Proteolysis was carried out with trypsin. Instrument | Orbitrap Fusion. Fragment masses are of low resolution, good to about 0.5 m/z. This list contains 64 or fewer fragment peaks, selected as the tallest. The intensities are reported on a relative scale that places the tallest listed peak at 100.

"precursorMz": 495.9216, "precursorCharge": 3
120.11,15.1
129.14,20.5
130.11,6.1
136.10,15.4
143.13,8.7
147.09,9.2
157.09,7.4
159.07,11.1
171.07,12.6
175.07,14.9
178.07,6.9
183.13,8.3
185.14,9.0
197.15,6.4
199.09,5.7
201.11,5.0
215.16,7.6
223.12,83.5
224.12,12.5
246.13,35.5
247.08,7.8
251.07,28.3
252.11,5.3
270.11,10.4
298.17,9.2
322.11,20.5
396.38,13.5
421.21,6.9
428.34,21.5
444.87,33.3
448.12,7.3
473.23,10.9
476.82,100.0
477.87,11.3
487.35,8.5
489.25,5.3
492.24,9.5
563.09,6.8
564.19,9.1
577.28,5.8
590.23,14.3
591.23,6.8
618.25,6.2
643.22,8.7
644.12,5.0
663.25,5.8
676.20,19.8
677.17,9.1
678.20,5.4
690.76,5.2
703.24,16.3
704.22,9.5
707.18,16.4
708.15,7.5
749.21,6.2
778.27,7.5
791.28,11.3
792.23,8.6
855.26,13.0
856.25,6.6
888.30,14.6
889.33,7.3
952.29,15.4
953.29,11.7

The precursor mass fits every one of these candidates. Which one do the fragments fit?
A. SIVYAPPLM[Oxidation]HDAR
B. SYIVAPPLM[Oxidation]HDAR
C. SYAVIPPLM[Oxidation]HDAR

Choice C, SYAVIPPLM[Oxidation]HDAR. b and y ions matched to peaks: 9 for A, 9 for B and 11 for C.

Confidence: 0.99
Peak labels: imm(Y) at 136.10, y1-18 at 157.09, y1 at 175.07, a2 at 223.12, y2 at 246.13, b2 at 251.07, b3 at 322.11, b4 at 421.21, y7(2+) at 428.34, y8(2+) at 476.82, y11(2+) at 618.25, y7 at 855.26, y7 isotope at 856.25, y8 at 952.29, y8 isotope at 953.29